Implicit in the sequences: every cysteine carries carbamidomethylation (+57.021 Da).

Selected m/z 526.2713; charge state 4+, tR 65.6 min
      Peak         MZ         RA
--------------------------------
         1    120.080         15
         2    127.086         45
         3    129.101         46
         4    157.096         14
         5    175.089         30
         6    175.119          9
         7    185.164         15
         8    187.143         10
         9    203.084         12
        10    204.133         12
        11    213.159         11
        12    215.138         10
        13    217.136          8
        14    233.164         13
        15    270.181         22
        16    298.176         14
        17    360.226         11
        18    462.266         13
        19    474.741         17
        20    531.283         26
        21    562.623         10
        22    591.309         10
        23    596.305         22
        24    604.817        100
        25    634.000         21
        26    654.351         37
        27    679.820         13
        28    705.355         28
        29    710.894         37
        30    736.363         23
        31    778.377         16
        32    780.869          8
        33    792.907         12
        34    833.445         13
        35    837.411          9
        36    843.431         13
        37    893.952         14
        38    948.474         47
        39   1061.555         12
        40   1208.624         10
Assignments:
204.13: y2 +GK
360.23: y4 +GV
778.38: y8
679.82: y13^2
736.36: y14^2 +L
792.91: y15^2 +L
843.43: y16^2 +T
562.62: y16^3
893.95: y17^2 +T
596.31: y17^3
634.00: y18^3 +L
203.08: b2 +AM
129.10: y1-18
175.09: a2
Suggested sequence: AMLTTLLKEEGHSEAMGVGK [fairly high, 90%]
Elemental formula: C89H152N24O30S2
Theoretical neutral mass: 2101.0548 Da
Precursor mass error: +0.6 ppm
Share of listed intensity explained: 32%
Cleavages seen: 9 of 19
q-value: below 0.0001
Protein's organism: Toxoplasma gondii
Neutral mass: 2101.056 Da
Probable second peptide in the scan: GVLVFIDKNESSIR (3+, m/z 526.29): b2 157.10, y1 175.12, b3 270.18, y4 462.27, y5 591.31, y6 705.36, y7 833.45, y8 948.47, y9 1061.56, y10 1208.62

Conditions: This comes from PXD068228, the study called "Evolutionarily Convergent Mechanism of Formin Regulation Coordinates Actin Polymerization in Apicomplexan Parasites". Source organism: Toxoplasma gondii ME49. Sample details: strain: ME49; extract: in-gel tryptic digest. Enzymatic digestion was performed using trypsin. The spectra were recorded on Orbitrap Eclipse.